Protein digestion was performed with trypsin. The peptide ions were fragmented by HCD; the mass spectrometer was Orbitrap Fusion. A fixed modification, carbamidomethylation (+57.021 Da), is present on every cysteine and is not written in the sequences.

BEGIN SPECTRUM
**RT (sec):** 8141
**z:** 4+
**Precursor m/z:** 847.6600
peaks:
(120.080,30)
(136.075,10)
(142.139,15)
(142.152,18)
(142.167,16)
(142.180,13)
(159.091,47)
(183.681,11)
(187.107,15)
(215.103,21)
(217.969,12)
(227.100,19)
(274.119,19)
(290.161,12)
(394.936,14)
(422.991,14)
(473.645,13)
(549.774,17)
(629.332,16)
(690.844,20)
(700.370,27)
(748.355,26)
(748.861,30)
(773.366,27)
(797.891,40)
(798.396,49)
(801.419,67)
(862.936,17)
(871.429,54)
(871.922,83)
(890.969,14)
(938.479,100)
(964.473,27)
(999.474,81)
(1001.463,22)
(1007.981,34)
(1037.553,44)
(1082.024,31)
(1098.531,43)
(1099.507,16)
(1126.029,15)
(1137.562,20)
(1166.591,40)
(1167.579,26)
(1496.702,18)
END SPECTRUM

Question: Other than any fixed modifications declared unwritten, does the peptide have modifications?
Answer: The answer is no.

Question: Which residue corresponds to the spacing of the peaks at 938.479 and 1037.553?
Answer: Spacing 99.074 -> valine (V), residue mass 99.068.

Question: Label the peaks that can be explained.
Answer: 629.332 (y5), 700.370 (y6), 801.419 (y7), 938.479 (y8), 1037.553 (y9), 1166.591 (y10), 690.844 (y12^2), 748.355 (y13^2), 797.891 (y14^2), 871.429 (y15^2), 964.473 (y16^2), 1007.981 (y17^2), 215.103 (b2), 773.366 (b7), 999.474 (b9), 1098.531 (b10), 549.774 (b10^2), 187.107 (a2), 274.119 (SW internal), 120.080 (Imm-F), 159.091 (Imm-W), 748.861 (y13^2 isotope), 798.396 (y14^2 isotope)

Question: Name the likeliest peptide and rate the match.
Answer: VDISKDDPEVQFSWFVDDVEVHTAQTQPR (99%)

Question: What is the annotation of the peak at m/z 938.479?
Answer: At m/z 938.479: y8, corresponding to the last 8 residues (HTAQTQPR), charge 1+.